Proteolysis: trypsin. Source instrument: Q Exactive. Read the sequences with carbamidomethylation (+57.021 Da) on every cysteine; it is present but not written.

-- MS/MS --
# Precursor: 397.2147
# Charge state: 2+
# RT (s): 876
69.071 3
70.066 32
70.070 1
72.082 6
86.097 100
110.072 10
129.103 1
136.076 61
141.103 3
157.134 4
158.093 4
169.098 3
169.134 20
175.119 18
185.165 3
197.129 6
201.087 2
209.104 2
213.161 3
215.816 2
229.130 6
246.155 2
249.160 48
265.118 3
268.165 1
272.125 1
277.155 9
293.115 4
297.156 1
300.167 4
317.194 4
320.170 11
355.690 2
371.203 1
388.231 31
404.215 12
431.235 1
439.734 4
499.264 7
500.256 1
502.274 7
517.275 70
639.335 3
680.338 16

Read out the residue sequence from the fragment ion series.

The 2+ precursor at m/z 397.2147 corresponds to a neutral mass of 792.415 Da.

y ions read from the C-terminal end; the starting point is water plus a proton (19.018):
y1 175.119: +156.101 = R
y2 246.155: +71.036 = A
y3 317.194: +71.039 = A
y4 388.231: +71.037 = A
y5 517.275: +129.044 = E
y6 680.338: +163.063 = Y
Between the last y ion and the whole peptide (MH+): 113.08 = L/I

Match = IYEAAAR, mass (calc.) = 792.413 Da. The masses do not tell L from I, so that choice is not read from the ladders.

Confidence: very strong
Explained peaks: 86.10 L/I immonium; 136.08 Y immonium; 158.09 y1-17; 175.12 y1; 201.09 internal-EA; 229.13 y2-17; 246.16 y2; 249.16 a2; 265.12 internal-YE-28; 272.13 internal-EAA; 277.16 b2; 293.12 internal-YE; 300.17 y3-17; 317.19 y3; 371.20 y4-17; 388.23 y4; 499.26 y5-18; 517.28 y5; 680.34 y6